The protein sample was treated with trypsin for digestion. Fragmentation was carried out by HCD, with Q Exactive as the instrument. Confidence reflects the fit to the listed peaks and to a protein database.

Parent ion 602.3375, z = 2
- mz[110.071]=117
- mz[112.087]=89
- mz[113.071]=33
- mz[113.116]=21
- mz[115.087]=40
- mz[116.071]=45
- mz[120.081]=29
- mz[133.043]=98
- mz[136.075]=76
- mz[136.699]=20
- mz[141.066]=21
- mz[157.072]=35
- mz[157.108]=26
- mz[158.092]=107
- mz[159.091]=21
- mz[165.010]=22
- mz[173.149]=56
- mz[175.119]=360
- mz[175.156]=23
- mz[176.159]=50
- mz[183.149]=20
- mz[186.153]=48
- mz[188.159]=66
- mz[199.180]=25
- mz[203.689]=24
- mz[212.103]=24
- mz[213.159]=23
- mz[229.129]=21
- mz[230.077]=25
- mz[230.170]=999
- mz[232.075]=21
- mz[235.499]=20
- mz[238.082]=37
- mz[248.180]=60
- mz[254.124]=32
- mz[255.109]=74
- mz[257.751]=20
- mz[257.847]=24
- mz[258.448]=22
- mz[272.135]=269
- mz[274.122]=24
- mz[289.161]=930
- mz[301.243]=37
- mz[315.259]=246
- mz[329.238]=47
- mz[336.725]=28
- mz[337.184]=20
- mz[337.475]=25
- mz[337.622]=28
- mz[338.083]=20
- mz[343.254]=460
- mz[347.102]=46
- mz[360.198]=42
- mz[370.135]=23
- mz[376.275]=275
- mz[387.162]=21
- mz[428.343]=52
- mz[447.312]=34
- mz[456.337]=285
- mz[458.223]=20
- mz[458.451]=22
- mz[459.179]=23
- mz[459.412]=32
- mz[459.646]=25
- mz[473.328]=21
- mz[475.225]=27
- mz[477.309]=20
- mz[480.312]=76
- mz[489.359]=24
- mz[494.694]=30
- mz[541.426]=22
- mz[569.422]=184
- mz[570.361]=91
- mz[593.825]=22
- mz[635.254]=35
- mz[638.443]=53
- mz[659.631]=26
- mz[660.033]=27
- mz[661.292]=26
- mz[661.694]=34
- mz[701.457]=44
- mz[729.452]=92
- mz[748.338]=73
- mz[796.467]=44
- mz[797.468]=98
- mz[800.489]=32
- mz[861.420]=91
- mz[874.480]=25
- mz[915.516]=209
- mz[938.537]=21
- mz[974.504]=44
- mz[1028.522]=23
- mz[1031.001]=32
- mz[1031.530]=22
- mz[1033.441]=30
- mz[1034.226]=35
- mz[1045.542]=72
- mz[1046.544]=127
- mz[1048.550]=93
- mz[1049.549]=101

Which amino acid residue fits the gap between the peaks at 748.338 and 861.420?
gap=113.082; residue=leucine or isoleucine (L/I); residue mass=113.084

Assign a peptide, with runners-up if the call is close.
[TMT6plex]-LILC[Carbamidomethyl]ADNR - 99%

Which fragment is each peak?
112.087 immonium R-17, 133.043 immonium C(cam), 157.108 y1-18, 158.092 y1-17, 175.119 y1, 230.077 internal DN, 230.170 whole tag, 232.075 internal C[Carbamidomethyl]A, 272.135 y2-17, 274.122 internal LC[Carbamidomethyl], 289.161 y2, 315.259 a1, 343.254 b1, 347.102 internal C[Carbamidomethyl]AD, 387.162 y3-17, 428.343 a2, 456.337 b2, 475.225 y4, 541.426 a3, 569.422 b3, 593.825 parent-17^2, 635.254 y5, 701.457 a4, 729.452 b4, 748.338 y6, 800.489 b5, 861.420 y7, 915.516 b6

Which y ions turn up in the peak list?
y1, y2, y4, y5, y6 and y7.

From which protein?
Diacylglycerol kinase delta (Dgkd, E9PUQ8), residues 124 to 131.

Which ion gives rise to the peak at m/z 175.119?
You are looking at y1 at m/z 175.119, which corresponds to the last residue (R), charge 1+.